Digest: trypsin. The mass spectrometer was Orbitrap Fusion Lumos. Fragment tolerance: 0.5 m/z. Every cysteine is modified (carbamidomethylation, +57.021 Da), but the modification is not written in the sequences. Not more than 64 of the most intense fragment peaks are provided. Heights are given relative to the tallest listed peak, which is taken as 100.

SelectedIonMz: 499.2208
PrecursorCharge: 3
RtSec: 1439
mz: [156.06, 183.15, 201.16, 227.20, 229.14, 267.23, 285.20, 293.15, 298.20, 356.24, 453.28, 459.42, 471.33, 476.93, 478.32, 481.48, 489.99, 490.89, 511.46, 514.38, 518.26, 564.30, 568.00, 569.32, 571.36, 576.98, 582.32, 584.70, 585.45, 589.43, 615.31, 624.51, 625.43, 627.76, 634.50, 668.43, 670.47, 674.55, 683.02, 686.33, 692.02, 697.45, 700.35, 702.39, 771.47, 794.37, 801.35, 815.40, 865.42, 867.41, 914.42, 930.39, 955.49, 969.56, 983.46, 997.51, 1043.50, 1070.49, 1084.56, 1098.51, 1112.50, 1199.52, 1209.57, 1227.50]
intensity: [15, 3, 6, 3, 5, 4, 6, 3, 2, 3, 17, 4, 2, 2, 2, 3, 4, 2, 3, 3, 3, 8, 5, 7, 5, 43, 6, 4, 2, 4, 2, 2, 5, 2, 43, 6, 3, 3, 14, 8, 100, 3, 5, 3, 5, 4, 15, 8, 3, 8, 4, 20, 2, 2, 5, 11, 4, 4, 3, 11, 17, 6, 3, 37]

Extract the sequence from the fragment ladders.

The neutral mass is 1494.641 Da for the 3+ precursor at m/z 499.2208.

We read the y series from the C-terminus, starting from water plus a proton (19.018):
y1 156.06: +137.04 = H
y2 285.20: +129.14 = E
y3 356.24: +71.04 = A
y4 453.28: +97.04 = P
y5 582.32: +129.04 = E
y6 697.45: +115.13 = D
y7 794.37: +96.92 = P
y8 865.42: +71.05 = A
Interval from the last y ion to the full peptide (MH+): 630.23 = a gap that this step does not resolve

Beginning at a proton (1.007), read the b ions from the N-terminus:
b2 229.14: +228.13 = a mass that would fit D + L/I, or E + V, or M + P, or N + N
b(n) 702.39: +473.25 = a gap that this step does not resolve
b(n) 914.42: +212.03 = a mass that would fit D + P, or L/I + V
b(n) 1043.50: +129.08 = E

From b 229.14, y 865.42 and the neutral mass: 402.10 = a gap that this step does not resolve

Sequence with mass gaps: {228.13}{402.10}APDEPAEH.

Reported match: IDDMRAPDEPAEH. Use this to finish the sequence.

228.13: ID, 228.111 by calculation
402.10: DMR, 402.169 by calculation
Whole peptide: calculated 1494.641 Da, measured 1494.641.

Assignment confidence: secure, 99%
Explained peaks:
m/z 156.06: y1
m/z 201.16: a2
m/z 229.14: b2
m/z 267.23: y2-H2O
m/z 285.20: y2
m/z 356.24: y3
m/z 453.28: y4
m/z 511.46: y9^2
m/z 564.30: y5-H2O
m/z 576.98: y10^2
m/z 582.32: y5
m/z 634.50: y11^2
m/z 683.02: y12-H2O^2
m/z 692.02: y12^2
m/z 697.45: y6
m/z 702.39: b6
m/z 794.37: y7
m/z 865.42: y8
m/z 914.42: b8
m/z 1043.50: b9